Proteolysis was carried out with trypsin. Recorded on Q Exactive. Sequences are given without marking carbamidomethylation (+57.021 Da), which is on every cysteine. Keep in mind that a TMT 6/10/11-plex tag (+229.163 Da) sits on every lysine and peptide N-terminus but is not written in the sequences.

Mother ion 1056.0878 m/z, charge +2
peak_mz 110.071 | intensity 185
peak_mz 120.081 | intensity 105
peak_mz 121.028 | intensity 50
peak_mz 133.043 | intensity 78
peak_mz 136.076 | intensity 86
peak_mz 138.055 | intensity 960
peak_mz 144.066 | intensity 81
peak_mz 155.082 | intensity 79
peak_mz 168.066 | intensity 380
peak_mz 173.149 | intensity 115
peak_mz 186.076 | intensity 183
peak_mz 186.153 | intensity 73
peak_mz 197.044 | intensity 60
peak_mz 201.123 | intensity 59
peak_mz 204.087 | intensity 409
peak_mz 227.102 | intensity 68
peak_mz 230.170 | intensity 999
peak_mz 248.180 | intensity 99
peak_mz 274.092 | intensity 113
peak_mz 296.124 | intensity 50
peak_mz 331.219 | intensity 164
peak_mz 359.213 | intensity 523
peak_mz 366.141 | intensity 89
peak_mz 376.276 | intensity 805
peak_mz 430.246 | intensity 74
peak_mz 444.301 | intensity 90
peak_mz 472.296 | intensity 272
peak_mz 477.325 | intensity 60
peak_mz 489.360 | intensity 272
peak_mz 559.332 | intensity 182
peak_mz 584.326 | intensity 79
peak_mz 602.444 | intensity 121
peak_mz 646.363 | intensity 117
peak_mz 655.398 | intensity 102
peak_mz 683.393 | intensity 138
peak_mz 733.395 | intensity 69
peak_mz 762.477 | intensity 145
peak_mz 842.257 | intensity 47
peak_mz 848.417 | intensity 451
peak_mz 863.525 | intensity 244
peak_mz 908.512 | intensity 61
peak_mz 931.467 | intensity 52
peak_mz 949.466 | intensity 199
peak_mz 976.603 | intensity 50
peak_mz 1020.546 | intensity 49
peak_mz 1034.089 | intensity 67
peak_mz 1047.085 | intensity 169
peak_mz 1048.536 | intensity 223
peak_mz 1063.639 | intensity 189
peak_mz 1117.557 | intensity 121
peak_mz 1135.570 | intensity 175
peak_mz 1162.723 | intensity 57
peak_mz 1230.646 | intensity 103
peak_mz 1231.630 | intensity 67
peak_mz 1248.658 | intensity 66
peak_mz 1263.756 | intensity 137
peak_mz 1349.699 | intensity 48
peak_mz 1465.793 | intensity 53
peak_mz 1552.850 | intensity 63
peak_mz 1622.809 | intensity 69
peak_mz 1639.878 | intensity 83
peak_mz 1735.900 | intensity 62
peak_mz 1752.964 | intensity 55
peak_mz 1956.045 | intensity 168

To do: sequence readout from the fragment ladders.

The 2+ precursor ion, m/z 1056.0878, has neutral mass 2110.161 Da.

y-ion ladder, read starting at the C-terminus, from H2O plus a proton (19.018):
y1 376.276: +357.258 = K(+229.16)
y2 489.360: +113.084 = L/I
y3 602.444: +113.084 = L/I
y4 762.477: +160.033 = C(+57.02)
y5 863.525: +101.048 = T
y6 976.603: +113.078 = L/I
y7 1063.639: +87.036 = S
y9 1263.756: +200.117 = maybe L/I + S, or T + V; order not shown
y(n) 1552.850: +289.094 = a stretch that the mass alone does not identify
y(n) 1639.878: +87.028 = S
y(n) 1752.964: +113.086 = L/I
Last y -> MH+ (whole peptide): 358.20 = E with the terminal +229.16

Starting from a proton (1.007), the b series reads from the N-terminus:
b1 359.213: +358.206 = E with the terminal +229.16
b2 472.296: +113.083 = L/I
b3 559.332: +87.036 = S
b4 646.363: +87.031 = S
b5 733.395: +87.032 = S
b6 848.417: +115.022 = D
b7 949.466: +101.049 = T
b8 1048.536: +99.070 = V
b9 1135.570: +87.034 = S
b10 1248.658: +113.088 = L/I
b11 1349.699: +101.041 = T
b13 1622.809: +273.110 = maybe C(+57.02) + L/I, or S + W; order not shown
b14 1735.900: +113.091 = L/I
What remains between the final b ion and the whole peptide (MH+, less water)? 357.26 = K(+229.16)

The peptide ELSSSDTVSITCLIK is the match, with a theoretical mass of 2110.160 Da. Note that the steps do not separate L from I.

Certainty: 0.99
Explained peaks:
133.043	imm(C(cam))
201.123	internal LS
230.170	whole tag
331.219	a1
359.213	b1
376.276	y1
444.301	a2
472.296	b2
489.360	y2
559.332	b3
602.444	y3
646.363	b4
733.395	b5
762.477	y4
848.417	b6
863.525	y5
931.467	b7-H2O
949.466	b7
976.603	y6
1020.546	a8
1047.085	precursor-H2O^2
1048.536	b8
1063.639	y7
1117.557	b9-H2O
1135.570	b9
1230.646	b10-H2O
1248.658	b10
1263.756	y9
1349.699	b11
1552.850	y12
1622.809	b13
1639.878	y13
1735.900	b14
1752.964	y14